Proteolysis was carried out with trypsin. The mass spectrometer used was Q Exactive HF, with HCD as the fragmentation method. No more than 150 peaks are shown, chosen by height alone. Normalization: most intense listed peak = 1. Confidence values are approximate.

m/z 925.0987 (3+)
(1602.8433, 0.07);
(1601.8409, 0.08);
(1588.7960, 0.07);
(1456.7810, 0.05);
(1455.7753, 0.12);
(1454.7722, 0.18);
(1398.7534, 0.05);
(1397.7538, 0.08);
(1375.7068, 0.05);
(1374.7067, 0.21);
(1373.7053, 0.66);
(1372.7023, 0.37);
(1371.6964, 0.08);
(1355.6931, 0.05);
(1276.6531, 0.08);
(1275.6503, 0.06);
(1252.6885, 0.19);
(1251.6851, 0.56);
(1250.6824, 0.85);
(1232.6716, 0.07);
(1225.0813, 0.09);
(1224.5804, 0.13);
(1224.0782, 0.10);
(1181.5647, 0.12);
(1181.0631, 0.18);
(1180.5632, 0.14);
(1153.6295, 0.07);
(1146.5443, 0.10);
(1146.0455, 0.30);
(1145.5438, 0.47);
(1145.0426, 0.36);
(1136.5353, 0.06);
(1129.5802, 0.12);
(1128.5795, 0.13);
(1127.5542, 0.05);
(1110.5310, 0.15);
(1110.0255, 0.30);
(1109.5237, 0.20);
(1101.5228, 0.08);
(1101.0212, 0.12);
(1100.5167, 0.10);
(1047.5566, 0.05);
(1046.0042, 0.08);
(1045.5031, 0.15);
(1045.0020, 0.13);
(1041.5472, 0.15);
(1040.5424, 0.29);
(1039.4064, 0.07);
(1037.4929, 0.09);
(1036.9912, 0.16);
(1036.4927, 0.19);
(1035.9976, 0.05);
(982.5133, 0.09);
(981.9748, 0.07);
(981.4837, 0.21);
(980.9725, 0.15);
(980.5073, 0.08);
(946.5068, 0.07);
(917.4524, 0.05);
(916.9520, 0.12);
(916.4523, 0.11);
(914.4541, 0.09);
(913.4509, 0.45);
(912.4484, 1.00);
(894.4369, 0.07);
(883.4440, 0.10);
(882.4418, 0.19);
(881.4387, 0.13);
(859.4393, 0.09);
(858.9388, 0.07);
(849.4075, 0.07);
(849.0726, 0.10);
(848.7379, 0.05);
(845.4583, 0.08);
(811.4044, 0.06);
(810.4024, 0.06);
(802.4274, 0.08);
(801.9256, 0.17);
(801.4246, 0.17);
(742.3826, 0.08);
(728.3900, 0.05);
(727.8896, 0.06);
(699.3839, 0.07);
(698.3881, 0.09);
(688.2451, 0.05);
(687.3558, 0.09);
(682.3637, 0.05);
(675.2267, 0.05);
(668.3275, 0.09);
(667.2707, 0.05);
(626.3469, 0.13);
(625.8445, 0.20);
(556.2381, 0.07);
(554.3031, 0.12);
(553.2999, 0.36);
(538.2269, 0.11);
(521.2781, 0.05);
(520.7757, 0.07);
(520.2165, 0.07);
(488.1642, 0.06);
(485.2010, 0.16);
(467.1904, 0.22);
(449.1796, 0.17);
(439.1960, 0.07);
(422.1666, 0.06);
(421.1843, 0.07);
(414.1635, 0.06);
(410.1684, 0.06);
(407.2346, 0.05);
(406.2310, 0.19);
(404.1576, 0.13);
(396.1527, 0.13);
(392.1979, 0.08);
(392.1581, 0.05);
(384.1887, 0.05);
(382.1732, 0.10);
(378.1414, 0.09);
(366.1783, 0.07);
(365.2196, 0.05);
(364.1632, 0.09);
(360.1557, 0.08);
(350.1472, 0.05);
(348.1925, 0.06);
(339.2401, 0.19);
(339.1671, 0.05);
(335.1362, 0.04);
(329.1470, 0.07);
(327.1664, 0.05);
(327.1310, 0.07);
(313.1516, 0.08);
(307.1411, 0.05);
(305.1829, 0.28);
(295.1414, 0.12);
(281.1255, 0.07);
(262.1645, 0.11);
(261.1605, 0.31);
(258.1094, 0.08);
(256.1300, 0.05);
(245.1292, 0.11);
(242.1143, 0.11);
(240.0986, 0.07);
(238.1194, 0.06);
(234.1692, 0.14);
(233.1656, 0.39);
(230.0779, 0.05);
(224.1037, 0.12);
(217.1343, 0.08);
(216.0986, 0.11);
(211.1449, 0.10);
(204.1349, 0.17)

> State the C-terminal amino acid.
K = lysine.

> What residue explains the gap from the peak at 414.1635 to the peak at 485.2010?
A residue mass of 71.0371, that of alanine (A), matches the observed gap of 71.0375.

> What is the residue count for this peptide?
Residue count: 26.

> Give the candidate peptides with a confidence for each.
GDGPSAAEQEDDFGFPIKPFDFTTGK, 99%

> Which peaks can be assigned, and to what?
912.4484,y8
1250.6824,y11
1251.6851,y11 isotope
1145.5438,y20++ isotope
913.4509,y8 isotope
1145.0426,y20++
553.2999,y5
1110.0255,y19++ isotope
1146.0455,y20++ 2nd isotope
1040.5424,y9
305.1829,y3
467.1904,b6-H2O
1109.5237,y19++
625.8445,y11++
1252.6885,y11 2nd isotope
406.2310,y4
1036.4927,y18-NH3++
339.2401,int PIK
1454.7722,y13
1181.0631,y21++ isotope
801.4246,y14++
204.1349,y2
801.9256,y14++ isotope
1036.9912,y18-NH3++ isotope
485.2010,b6
1110.5310,y19++ 2nd isotope
980.9725,y17++
1045.5031,y18++ isotope
1041.5472,y9 isotope
1180.5632,y21++
1045.0020,y18++
396.1527,b5-H2O
1224.5804,y22++ isotope
626.3469,y11++ isotope
554.3031,y5 isotope
224.1037,int GPS-H2O
1101.0212,y19-H2O++ isotope
1455.7753,y13 isotope
916.9520,y16++ isotope
1181.5647,y21++ 2nd isotope
242.1143,int GPS
916.4523,y16++
538.2269,b7-H2O
245.1292,int FP
1224.0782,y22++
1100.5167,y19-H2O++
849.0726,y23+++ isotope
211.1449,int PI
1146.5443,y20++ 3rd isotope
914.4541,y8 2nd isotope
1225.0813,y22++ 2nd isotope
1037.4929,y18-NH3++ 2nd isotope
698.3881,int PIKPFD
859.4393,y15++ isotope
668.3275,y6
217.1343,int FP-CO
258.1094,int EQ
1601.8409,y14
1397.7538,y12
1101.5228,y19-H2O++ 2nd isotope
313.1516,int GPSA
1046.0042,y18++ 2nd isotope
360.1557,int PFD
802.4274,y14++ 2nd isotope
520.7757,y9++
894.4369,y8-H2O
858.9388,y15++
327.1310,b4
240.0986,int EQ-H2O
329.1470,int AEQ
1232.6716,y11-H2O
1039.4064,b11-H2O
849.4075,y23+++ 2nd isotope
1153.6295,y10
556.2381,b7
1602.8433,y14 isotope
488.1642,int QEDD
1136.5353,y20-NH3++
238.1194,int PSA-H2O
727.8896,y13++
414.1635,b5
1398.7534,y12 isotope
230.0779,b3
917.4524,y16++ 2nd isotope
407.2346,y4 isotope
1035.9976,y18-H2O++
667.2707,b8-H2O
1456.7810,y13 2nd isotope
728.3900,y13++ isotope
848.7379,y23+++
256.1300,int PSA
327.1664,int PSAA
521.2781,y9++ isotope